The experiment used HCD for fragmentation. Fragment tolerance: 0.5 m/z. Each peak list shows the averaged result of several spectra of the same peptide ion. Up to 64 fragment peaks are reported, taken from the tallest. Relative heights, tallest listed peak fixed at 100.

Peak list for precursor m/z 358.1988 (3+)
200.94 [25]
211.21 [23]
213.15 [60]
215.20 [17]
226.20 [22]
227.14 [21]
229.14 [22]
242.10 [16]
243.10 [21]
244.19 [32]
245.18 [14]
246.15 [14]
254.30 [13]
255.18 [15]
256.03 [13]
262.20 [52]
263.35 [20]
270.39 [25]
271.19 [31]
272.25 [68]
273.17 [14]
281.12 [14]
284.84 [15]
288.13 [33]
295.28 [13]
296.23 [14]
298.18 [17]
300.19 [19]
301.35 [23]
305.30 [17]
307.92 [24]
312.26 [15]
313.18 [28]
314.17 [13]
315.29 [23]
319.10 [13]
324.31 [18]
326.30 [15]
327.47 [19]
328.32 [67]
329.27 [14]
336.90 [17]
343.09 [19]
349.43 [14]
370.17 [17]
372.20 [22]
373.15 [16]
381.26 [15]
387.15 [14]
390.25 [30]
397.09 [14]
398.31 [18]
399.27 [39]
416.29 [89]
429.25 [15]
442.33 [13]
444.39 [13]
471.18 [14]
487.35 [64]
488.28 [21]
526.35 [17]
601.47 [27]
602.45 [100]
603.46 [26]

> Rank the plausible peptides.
{"LVELMPQSR": "fairly confident, 95%"}

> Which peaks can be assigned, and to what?
y4 (487.35), b2 (213.15), y2 (262.20), y4²⁺ (244.19), y3 (390.25), y4 iso1 (488.28)

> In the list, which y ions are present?
y2, y3 and y4.